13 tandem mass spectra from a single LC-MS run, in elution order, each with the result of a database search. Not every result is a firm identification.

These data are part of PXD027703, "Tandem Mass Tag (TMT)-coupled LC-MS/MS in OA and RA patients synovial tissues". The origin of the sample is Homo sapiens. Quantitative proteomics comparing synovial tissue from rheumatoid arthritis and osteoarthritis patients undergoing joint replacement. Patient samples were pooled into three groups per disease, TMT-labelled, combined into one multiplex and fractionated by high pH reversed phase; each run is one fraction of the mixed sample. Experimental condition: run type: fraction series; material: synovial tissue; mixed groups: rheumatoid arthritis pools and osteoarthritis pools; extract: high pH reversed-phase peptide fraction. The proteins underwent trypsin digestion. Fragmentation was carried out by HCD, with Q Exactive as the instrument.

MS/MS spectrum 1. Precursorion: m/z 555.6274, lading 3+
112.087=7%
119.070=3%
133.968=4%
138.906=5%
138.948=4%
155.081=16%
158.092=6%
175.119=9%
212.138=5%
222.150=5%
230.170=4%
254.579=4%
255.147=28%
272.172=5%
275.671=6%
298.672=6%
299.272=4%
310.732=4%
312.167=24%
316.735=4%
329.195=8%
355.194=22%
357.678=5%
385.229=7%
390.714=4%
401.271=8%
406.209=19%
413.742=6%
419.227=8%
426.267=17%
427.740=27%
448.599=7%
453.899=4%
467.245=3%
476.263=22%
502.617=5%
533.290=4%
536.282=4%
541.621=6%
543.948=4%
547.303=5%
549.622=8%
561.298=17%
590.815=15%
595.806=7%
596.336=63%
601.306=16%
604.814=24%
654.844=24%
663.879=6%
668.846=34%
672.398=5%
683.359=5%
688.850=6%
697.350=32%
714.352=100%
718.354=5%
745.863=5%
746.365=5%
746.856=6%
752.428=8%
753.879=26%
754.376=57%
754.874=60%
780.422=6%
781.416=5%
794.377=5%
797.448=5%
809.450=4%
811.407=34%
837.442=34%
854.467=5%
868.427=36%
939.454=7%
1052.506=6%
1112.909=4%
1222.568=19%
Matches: no confident match

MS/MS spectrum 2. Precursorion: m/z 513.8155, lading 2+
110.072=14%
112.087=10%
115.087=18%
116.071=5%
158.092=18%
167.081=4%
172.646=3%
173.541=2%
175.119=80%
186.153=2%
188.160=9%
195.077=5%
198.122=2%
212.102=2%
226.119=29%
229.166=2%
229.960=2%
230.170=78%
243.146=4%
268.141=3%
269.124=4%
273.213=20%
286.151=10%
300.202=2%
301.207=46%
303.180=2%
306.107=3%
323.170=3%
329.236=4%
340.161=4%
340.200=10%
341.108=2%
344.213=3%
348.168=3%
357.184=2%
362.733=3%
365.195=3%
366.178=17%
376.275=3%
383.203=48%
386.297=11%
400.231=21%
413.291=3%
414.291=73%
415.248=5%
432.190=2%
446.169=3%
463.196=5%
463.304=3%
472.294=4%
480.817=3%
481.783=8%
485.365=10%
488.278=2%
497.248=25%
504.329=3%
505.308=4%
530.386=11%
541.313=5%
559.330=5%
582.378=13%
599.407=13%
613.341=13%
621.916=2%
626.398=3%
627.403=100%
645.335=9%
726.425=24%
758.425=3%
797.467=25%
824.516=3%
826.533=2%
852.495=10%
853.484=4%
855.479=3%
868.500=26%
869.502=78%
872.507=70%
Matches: no reliable match

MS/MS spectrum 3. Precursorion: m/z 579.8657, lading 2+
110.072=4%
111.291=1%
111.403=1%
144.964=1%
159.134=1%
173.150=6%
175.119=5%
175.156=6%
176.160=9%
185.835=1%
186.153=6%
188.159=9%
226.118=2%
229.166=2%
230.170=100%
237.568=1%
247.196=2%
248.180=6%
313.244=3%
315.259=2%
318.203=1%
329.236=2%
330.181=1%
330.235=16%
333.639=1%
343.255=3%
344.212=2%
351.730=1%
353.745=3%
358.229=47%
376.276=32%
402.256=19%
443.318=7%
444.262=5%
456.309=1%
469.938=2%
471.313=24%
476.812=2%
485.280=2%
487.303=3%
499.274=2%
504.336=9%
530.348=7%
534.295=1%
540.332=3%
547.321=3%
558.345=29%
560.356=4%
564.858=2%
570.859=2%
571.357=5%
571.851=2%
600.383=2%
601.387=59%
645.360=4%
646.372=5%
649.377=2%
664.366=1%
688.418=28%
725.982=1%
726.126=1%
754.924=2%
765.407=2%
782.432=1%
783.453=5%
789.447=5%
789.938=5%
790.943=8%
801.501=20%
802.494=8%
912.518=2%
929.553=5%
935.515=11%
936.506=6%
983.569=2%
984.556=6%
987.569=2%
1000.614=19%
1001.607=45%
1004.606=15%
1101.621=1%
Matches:
#1 [+229.1629]-AAVSPQK[+229.1629] - less likely
What each peak is: cleaved tag at 230.17, y1 at 376.28, a3 at 443.32, b3 at 471.31, y2-NH3 at 487.30, y2 at 504.34, a4 at 530.35, b4-H2O at 540.33, b4 at 558.35, precursor-H2O++ at 570.86, precursor-NH3++ at 571.36, y3 at 601.39, y4 at 688.42, b6 at 783.45

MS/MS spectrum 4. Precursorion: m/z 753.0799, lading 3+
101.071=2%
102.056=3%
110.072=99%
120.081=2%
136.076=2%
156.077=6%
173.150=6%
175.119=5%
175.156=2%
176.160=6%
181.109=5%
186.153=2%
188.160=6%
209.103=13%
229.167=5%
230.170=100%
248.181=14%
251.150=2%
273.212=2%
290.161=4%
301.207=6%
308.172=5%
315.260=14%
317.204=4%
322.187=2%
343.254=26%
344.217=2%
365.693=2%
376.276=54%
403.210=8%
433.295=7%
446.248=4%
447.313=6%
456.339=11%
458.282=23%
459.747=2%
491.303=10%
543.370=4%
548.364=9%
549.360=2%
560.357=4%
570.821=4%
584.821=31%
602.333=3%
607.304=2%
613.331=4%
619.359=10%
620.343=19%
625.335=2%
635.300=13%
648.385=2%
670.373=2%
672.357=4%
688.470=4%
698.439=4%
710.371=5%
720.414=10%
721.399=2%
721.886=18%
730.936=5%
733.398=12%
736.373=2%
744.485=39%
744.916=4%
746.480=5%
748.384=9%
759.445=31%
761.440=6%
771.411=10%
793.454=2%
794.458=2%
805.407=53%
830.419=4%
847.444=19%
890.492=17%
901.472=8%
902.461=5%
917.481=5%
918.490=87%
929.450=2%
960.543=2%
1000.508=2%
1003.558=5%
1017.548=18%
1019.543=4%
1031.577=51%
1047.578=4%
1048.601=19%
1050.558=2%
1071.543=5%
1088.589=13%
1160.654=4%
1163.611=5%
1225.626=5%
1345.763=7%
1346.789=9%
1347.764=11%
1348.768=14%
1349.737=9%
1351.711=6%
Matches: no confident match

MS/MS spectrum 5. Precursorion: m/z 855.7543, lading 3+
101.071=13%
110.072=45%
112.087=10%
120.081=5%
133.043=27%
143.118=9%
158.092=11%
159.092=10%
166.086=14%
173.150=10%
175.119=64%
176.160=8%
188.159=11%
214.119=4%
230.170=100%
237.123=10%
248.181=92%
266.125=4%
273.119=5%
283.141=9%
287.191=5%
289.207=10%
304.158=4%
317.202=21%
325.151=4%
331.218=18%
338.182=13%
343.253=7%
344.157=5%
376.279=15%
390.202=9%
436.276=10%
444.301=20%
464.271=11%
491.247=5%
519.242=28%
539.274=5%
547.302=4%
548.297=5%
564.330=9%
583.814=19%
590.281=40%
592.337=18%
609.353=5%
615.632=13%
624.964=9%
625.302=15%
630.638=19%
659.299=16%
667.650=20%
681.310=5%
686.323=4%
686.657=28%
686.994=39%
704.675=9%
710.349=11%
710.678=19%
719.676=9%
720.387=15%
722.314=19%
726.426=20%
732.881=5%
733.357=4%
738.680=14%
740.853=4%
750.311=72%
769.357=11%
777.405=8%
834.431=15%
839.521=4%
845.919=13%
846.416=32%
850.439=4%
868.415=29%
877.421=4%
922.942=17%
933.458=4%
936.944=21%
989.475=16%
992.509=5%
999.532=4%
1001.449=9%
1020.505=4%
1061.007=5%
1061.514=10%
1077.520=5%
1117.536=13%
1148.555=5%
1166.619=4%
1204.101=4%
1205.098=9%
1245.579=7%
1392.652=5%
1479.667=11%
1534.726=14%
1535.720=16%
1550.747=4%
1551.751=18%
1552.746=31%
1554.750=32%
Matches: no confident match

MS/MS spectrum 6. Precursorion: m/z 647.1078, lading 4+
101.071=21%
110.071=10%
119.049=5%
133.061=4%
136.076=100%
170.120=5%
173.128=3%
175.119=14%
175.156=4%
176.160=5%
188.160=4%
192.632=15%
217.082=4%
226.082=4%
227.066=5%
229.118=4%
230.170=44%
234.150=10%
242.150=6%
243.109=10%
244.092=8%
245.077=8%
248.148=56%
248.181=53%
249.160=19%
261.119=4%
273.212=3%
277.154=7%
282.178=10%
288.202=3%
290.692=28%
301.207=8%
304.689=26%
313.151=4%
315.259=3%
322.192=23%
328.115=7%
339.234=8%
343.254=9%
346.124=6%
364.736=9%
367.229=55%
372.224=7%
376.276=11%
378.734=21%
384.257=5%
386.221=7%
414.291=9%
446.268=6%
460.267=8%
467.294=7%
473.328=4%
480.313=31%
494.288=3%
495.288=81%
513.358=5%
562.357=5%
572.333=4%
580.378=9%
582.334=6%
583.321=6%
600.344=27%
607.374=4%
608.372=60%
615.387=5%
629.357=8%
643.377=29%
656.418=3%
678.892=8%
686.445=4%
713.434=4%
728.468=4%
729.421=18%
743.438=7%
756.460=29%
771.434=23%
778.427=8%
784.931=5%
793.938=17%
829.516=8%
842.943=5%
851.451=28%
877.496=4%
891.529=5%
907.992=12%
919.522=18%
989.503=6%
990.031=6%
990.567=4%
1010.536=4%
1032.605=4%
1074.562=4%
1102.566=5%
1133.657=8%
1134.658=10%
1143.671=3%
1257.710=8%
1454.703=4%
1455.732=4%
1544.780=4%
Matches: unassigned

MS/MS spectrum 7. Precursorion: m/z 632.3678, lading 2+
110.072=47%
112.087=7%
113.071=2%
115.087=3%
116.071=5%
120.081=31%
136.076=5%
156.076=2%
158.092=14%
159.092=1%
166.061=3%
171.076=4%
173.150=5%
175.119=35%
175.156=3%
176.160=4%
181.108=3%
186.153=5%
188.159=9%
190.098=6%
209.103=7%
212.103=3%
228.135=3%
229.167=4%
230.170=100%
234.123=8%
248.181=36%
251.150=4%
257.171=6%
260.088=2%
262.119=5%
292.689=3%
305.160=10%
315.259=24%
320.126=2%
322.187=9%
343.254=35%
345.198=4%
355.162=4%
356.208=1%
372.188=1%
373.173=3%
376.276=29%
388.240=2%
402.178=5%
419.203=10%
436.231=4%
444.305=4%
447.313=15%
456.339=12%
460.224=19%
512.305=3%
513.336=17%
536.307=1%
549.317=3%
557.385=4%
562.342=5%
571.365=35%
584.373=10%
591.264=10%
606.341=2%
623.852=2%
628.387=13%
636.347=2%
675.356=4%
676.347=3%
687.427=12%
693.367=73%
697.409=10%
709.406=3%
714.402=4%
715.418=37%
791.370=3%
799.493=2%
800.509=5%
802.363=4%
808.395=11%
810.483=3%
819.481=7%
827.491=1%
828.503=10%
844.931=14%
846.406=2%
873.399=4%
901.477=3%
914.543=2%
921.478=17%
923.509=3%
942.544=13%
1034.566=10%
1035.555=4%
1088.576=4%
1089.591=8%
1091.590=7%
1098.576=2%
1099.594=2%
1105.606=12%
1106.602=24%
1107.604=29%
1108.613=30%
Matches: unassigned

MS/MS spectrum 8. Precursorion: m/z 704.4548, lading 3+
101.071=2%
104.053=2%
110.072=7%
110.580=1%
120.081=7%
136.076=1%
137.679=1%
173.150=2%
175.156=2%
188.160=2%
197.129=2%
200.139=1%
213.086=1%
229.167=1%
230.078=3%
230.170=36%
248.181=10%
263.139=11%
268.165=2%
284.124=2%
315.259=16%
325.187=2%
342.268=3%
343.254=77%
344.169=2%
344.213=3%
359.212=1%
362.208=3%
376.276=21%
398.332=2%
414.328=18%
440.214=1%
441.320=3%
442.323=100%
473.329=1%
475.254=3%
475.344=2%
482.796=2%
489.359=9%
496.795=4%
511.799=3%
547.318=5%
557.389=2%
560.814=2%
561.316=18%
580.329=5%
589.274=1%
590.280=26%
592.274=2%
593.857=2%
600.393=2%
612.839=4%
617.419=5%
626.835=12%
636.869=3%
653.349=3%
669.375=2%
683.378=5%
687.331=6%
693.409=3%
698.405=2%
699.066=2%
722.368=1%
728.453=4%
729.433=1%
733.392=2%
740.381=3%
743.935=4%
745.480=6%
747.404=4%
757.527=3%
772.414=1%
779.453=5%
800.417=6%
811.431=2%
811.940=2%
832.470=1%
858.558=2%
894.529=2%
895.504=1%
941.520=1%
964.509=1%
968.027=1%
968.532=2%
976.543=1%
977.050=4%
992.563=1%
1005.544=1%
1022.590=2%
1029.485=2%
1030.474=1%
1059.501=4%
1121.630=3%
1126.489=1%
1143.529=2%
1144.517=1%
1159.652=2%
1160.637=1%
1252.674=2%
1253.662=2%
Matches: unknown

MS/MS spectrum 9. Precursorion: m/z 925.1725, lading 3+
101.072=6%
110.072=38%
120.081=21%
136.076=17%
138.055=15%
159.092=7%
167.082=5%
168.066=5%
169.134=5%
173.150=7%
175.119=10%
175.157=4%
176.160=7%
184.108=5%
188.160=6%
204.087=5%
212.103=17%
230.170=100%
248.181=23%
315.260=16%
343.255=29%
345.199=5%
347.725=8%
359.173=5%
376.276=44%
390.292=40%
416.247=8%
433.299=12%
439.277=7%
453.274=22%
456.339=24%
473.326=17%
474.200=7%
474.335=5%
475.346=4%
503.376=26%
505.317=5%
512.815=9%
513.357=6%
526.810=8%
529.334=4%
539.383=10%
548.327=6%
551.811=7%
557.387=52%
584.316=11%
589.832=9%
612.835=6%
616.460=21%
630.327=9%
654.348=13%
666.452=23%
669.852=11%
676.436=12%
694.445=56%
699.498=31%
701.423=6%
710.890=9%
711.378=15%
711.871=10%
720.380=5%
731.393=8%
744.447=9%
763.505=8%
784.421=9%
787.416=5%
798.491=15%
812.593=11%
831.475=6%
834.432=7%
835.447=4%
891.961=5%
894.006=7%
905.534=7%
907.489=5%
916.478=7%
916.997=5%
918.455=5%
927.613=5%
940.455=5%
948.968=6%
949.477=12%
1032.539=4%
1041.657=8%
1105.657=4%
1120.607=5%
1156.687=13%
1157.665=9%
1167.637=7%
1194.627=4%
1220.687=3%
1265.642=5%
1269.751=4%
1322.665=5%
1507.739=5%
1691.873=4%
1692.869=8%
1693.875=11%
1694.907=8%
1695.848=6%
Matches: no confident match

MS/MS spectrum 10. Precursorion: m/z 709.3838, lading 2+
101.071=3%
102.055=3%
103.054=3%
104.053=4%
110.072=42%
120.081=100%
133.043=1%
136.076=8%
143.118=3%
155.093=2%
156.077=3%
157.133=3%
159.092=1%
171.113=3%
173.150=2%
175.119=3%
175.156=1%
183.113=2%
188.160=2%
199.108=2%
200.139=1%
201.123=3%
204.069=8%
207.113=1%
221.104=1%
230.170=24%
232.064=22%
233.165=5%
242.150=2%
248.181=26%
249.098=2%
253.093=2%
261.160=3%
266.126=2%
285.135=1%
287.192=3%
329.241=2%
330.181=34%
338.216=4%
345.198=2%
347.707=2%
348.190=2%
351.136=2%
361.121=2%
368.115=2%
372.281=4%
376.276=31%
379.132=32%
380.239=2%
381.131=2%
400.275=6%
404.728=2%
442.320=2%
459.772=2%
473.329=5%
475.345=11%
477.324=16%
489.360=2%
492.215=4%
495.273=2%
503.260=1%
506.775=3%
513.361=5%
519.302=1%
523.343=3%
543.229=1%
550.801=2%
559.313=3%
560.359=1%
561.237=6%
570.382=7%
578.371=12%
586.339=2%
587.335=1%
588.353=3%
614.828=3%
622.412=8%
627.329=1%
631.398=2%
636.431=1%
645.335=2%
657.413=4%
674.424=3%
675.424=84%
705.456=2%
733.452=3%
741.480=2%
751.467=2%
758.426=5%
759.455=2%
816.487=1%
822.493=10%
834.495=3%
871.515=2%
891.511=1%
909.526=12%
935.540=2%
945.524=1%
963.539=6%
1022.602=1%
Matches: no confident match

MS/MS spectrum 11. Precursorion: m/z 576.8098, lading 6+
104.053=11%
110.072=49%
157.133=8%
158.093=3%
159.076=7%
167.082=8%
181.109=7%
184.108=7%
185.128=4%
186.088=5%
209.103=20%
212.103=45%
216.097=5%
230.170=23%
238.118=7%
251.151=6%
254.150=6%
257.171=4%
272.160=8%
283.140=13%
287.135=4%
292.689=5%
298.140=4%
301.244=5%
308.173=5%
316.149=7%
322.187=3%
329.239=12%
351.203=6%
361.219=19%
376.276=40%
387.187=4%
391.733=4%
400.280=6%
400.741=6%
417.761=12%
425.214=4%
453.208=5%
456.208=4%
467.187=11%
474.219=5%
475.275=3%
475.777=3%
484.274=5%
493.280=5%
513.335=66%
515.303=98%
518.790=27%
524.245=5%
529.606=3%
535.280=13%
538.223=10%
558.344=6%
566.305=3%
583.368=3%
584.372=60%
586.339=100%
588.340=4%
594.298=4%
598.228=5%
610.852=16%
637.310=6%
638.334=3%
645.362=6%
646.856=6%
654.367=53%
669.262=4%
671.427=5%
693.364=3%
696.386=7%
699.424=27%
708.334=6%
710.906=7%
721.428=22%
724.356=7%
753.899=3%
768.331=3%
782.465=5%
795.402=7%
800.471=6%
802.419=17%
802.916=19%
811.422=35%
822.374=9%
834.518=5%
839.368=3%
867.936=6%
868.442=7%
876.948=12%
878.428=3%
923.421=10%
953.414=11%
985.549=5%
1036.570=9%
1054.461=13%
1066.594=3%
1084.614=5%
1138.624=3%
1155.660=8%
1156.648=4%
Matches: unassigned

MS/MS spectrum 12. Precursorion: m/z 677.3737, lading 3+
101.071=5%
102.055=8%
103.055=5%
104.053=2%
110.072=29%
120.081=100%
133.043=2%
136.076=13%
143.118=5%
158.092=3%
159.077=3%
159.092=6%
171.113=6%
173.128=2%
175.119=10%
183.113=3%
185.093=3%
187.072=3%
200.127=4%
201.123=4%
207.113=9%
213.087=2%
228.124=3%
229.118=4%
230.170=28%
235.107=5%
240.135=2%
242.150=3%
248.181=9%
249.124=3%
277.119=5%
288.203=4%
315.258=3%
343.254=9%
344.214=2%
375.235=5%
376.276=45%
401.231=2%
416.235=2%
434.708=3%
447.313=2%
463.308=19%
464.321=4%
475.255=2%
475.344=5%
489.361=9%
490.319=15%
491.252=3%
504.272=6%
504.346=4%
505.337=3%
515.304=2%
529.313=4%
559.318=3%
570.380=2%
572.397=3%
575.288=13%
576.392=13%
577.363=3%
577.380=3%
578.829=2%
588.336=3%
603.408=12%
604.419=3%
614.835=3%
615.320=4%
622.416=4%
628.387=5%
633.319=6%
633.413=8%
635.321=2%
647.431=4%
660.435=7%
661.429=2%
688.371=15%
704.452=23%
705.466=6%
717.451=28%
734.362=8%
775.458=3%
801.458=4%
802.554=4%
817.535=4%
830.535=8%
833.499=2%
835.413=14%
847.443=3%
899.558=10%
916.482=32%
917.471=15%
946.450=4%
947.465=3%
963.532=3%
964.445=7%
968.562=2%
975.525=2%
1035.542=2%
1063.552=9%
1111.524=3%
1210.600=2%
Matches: unknown
Part of the spectrum fits: [+229.1629]-ESEIIDFFLGASLK[+229.1629] [z=3] - y1 at 376.28, y2 at 489.36, b3 at 575.29, y3 at 576.39, y4 at 647.43, b4 at 688.37, y5 at 704.45, b5 at 801.46, y6 at 817.54, b6 at 916.48, b7 at 1063.55

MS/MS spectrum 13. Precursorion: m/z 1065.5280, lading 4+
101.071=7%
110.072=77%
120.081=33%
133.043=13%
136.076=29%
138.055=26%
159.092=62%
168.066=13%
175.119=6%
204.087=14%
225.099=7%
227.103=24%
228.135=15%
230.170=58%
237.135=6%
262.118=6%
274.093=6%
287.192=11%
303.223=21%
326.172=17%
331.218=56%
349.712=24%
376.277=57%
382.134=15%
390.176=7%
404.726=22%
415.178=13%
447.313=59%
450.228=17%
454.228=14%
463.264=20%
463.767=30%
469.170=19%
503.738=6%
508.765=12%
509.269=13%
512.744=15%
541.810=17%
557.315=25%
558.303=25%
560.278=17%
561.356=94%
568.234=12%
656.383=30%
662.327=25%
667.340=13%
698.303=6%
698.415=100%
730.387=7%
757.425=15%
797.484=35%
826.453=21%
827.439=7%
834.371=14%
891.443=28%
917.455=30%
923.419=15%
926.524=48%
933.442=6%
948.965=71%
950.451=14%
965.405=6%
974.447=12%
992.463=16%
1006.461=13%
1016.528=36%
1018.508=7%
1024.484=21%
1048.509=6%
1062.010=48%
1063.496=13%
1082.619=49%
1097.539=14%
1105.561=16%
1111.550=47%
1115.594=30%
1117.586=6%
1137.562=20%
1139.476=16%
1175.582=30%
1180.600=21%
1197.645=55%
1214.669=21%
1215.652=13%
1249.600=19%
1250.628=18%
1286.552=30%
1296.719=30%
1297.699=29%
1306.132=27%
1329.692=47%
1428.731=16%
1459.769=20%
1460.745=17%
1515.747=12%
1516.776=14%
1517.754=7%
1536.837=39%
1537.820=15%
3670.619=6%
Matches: no reliable match